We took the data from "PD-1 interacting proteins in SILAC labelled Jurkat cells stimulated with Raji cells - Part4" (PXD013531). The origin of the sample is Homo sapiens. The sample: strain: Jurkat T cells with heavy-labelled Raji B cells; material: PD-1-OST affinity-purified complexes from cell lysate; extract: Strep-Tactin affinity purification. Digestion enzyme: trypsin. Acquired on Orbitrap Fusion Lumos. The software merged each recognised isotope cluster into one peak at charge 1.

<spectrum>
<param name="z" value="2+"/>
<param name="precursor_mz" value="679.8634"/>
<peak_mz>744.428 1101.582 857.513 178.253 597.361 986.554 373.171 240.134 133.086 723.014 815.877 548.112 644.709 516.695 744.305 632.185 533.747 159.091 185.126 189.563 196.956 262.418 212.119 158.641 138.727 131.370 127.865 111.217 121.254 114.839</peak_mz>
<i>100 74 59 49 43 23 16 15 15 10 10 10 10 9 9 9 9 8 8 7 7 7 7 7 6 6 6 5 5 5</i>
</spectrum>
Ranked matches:
- ASVDELFAEIVR(+10)	99%
PTMs: a heavy SILAC label on R12; Formula: C54[13C]6H97N11[15N]4O20; Matched intensity: 61%; From protein: Ras-related protein Rap-2b (RAP2B, P61225); Position in protein: 151-162; Neutral mass: 1357.712 Da
Peak identities: 185.13 -> y1, 240.13 -> b3-H2O, 373.17 -> b4, 597.36 -> y5, 744.43 -> y6, 857.51 -> y7, 986.55 -> y8, 1101.58 -> y9